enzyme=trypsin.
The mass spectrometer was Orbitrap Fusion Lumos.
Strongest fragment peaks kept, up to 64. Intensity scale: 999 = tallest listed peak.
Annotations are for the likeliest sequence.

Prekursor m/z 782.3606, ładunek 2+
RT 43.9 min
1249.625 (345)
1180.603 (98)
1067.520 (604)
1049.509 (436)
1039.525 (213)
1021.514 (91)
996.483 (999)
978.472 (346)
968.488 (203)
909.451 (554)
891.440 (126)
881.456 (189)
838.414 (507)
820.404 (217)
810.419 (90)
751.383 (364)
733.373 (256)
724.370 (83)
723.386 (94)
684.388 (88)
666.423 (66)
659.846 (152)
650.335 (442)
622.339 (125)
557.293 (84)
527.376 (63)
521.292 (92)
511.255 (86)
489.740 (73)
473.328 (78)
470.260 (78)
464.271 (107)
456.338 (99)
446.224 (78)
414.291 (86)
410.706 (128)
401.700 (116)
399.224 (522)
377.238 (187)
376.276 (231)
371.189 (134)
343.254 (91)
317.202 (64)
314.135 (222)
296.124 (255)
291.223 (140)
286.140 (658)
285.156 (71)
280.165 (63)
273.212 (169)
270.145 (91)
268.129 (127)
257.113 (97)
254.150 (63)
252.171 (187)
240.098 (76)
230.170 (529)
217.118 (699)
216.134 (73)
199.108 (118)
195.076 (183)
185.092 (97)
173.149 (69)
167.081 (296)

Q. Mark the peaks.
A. 199.108 -> y2-H2O; 217.118 -> y2; 230.170 -> tag ion; 286.140 -> y3-H3PO4; 377.238 -> b1; 399.224 -> y4-H3PO4; 464.271 -> b2; 470.260 -> y5-H3PO4; 521.292 -> b3; 557.293 -> y6-H3PO4; 622.339 -> a4; 650.335 -> b4; 723.386 -> a5; 733.373 -> parent-H3PO4²⁺; 751.383 -> b5; 810.419 -> a6; 820.404 -> b6-H2O; 838.414 -> b6; 881.456 -> a7; 891.440 -> b7-H2O; 909.451 -> b7; 968.488 -> a8; 978.472 -> b8-H2O; 996.483 -> b8; 1039.525 -> a9; 1049.509 -> b9-H2O; 1067.520 -> b9; 1180.603 -> b10; 1249.625 -> b11-H3PO4

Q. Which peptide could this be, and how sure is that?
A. (tmt)-FSGETSASALS(ph)PT
Conf.: firm

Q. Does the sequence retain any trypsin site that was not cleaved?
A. Missed sites: 0.

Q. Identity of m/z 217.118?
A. Peak m/z 217.118 -> y2: the last 2 residues (PT), charge 1+.

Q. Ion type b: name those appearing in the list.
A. b1, b2, b3, b4, b5, b6, b7, b8, b9 and b10.

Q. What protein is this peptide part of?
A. Smoothelin-like protein 2 (Smtnl2, Q8CI12), residues 203 to 215.